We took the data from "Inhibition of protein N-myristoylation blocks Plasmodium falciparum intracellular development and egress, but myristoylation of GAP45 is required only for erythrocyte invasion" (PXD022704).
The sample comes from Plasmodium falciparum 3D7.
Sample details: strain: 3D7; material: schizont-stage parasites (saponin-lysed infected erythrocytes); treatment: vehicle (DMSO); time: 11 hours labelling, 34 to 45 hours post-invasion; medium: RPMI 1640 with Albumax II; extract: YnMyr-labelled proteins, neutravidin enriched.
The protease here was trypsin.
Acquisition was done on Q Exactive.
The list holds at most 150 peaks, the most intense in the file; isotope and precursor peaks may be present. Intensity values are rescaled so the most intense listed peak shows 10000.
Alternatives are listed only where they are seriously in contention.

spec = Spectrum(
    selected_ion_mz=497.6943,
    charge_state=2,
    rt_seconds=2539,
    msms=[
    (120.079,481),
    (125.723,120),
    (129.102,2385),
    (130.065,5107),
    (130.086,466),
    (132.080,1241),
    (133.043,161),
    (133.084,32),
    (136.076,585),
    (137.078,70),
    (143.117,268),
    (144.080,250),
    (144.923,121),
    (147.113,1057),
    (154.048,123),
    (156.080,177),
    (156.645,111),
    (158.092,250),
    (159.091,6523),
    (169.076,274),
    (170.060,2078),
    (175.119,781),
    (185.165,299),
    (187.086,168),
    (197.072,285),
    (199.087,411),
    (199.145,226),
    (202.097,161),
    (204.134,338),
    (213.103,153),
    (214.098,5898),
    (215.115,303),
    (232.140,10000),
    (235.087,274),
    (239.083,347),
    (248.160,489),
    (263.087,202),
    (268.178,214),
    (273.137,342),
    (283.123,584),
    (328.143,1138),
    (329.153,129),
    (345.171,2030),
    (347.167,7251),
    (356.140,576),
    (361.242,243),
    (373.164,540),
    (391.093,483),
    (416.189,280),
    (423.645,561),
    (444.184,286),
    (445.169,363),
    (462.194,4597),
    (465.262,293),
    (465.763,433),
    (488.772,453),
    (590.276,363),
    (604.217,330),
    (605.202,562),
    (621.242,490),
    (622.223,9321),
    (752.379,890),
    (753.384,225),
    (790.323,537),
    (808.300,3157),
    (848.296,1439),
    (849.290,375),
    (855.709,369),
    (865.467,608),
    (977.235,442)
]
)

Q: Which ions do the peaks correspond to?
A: 175.119 is y1 +R, 232.140 is y2 +G, 347.167 is y3 +D, 462.194 is y4 +N[Deamidated], 622.223 is y5 +C[Carbamidomethyl], 808.300 is y6 +W, 373.164 is b2 +WW, 158.092 is y1-NH3, 215.115 is y2-NH3, 329.153 is y3-H2O, 444.184 is y4-H2O, 445.169 is y4-NH3, 604.217 is y5-H2O, 605.202 is y5-NH3, 345.171 is a2, 391.093 is int. C[Carbamidomethyl]N[Deamidated]D, 133.043 is immonium C(cam), 159.091 is immonium W

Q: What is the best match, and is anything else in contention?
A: {"WWC[Carbamidomethyl]N[Deamidated]DGR": "99%"}

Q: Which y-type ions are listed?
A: y1, y2, y3, y4, y5 and y6.